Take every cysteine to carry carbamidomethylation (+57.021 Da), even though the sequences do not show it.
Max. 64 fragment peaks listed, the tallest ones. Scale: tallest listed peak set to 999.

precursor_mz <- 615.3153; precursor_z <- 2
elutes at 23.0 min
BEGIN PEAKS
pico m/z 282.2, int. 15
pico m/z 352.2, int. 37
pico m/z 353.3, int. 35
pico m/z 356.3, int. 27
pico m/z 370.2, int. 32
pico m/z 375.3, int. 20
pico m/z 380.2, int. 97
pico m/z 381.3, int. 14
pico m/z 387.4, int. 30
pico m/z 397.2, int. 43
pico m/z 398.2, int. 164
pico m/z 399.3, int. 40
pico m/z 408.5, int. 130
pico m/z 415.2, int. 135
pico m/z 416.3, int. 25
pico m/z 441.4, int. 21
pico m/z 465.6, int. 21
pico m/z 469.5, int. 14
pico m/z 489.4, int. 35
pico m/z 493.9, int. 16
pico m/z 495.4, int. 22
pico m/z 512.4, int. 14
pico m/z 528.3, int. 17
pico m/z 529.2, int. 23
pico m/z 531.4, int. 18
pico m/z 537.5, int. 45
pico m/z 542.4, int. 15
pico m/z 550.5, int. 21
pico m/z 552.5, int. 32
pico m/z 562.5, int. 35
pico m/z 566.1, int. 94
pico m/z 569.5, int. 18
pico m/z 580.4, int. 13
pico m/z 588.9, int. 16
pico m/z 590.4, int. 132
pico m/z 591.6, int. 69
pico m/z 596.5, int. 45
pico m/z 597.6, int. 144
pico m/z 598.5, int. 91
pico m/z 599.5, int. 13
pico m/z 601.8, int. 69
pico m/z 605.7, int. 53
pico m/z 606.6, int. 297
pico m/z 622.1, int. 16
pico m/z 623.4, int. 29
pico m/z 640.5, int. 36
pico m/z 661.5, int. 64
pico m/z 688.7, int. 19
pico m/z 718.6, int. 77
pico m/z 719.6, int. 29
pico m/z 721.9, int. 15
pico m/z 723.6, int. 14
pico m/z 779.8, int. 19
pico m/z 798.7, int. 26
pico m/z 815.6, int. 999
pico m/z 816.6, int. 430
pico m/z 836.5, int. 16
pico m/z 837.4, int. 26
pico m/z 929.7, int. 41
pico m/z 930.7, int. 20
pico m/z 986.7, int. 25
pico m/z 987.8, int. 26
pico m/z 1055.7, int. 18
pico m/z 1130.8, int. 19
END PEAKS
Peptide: VGSGNPGATNTVR
Confidence: 0.99
Competing matches: none close
Modifications: none
Mass error: +0.0 ppm
Intensity explained: 73%
Backbone bonds with an ion: 10 of 12
From protein: Glycerol-3-phosphate acyltransferase (plsY, Q6MUC0)
Residues whose order the peaks leave open: T11-R13
Labelled peaks:
  375.3 y3
  489.4 y4
  590.4 y5
  661.5 y6
  718.6 y7
  815.6 y8
  408.5 y8^2
  929.7 y9
  986.7 y10
  537.5 y11^2
  566.1 y12^2
  415.2 b5
  512.4 b6
  640.5 b8
  397.2 b5-H2O
  398.2 b5-NH3
  495.4 b6-NH3
  552.5 b7-NH3
  623.4 b8-NH3
  387.4 a5
  606.6 parent-H2O^2
  399.3 b5-NH3+i
  416.3 b5+i
  591.6 y5+i
  719.6 y7+i
  816.6 y8+i
  930.7 y9+i

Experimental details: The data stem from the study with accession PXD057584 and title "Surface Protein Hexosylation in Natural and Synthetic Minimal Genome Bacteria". The study's record names Mycoplasmoides genitalium G37 and Mycoplasma mycoides subsp. capri str. GM12. Recorded for this sample: strain: JCVI-Syn3A; material: membrane-enriched cell fraction; genotype: synthetic minimal genome; medium: SP4 medium with 3 mg/mL maltose; time: stationary phase; extract: trypsin/Lys-C digest, C18 cleanup. Protein cleavage by trypsin. The instrument was LTQ Orbitrap Velos Pro. Low-resolution MS/MS; allow 0.5 m/z on fragment masses.